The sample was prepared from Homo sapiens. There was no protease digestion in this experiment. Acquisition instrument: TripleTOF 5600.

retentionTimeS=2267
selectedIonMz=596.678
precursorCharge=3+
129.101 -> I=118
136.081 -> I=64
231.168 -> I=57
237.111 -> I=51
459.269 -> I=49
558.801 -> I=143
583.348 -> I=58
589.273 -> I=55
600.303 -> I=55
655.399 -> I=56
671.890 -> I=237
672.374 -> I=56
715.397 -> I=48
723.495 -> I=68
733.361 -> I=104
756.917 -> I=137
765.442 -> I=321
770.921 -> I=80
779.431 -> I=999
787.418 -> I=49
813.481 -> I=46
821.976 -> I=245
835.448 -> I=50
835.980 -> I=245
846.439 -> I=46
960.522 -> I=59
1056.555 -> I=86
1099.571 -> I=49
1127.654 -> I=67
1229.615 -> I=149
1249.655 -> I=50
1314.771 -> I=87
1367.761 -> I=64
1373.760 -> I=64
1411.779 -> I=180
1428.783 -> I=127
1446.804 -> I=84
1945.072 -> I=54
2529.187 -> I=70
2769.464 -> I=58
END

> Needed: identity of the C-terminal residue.
Valine, symbol V.

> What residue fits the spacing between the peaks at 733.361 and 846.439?
Delta = 113.078; match: leucine or isoleucine (L/I) (residue mass 113.084).

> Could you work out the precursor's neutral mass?
Applying (m/z − 1.00728) × 3 yields 1787.012 Da.

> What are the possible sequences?
1) RPTYTNLNRLISQIV (confident)

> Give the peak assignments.
- 779.43: b13^2
- 835.98: b14^2
- 671.89: b11^2
- 1411.78: b12-H2O
- 558.80: b9^2
- 733.36: b6
- 770.92: b13-NH3^2
- 231.17: y2
- 655.40: y6-NH3
- 1099.57: b9-NH3
- 715.40: b12^2
- 846.44: b7

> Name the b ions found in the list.
b6, b7, b9, b11, b12, b13 and b14.

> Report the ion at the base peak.
m/z 779.431, ion b13^2, the first 13 residues (RPTYTNLNRLISQ), charge 2+.

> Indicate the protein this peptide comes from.
Tubulin alpha-1B chain (TUBA1B, P68363), residues 221 to 235; number of other genes with the same peptide: 4.

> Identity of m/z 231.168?
That peak, m/z 231.168, is y2: the last 2 residues (IV), charge 1+.